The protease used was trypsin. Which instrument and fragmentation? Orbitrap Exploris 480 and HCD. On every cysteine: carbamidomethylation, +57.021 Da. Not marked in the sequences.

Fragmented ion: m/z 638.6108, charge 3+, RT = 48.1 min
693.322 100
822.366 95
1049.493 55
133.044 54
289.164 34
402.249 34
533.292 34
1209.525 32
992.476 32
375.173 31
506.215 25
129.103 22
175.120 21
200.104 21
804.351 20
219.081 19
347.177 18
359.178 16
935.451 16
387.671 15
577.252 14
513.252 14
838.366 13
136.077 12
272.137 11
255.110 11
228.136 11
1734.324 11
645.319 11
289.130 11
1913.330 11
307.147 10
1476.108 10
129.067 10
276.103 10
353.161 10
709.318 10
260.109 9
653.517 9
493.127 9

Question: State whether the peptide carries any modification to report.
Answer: Yes. The peptide carries the following: oxidation on M1.

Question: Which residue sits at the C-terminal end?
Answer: It is arginine (R).

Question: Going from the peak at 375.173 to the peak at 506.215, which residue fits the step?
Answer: The distance between the peaks is 131.042, which fits the residue mass of methionine (M), 131.040.

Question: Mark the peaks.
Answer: y5 = 693.32, y6 = 822.37, y9 = 1049.49, imm(C(cam)) = 133.04, y2 = 289.16, y3 = 402.25, y4 = 533.29, y10 = 1209.53, y8 = 992.48, b4 = 375.17, b5 = 506.22, y1 = 175.12, internal AQ = 200.10, y6-H2O = 804.35, b2 = 219.08, a4 = 347.18, internal MLN = 359.18, y7 = 935.45, b6 = 577.25, b6-CH4SO = 513.25, y2-NH3 = 272.14, internal LN = 228.14, internal AG = 129.07, b3 = 276.10

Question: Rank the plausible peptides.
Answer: M[Oxidation]AGVMAQCGGLECMLNR [firm, 98%]

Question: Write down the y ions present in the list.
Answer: y1, y2, y3, y4, y5, y6, y7, y8, y9 and y10.

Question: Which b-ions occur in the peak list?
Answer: b2, b3, b4, b5 and b6.

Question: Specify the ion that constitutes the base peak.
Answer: The peak at m/z 693.322 comes from y5, that is, the last 5 residues (CMLNR), charge 1+.

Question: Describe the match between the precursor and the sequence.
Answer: Calculated m/z 638.6101 implies an error of +1.0 ppm.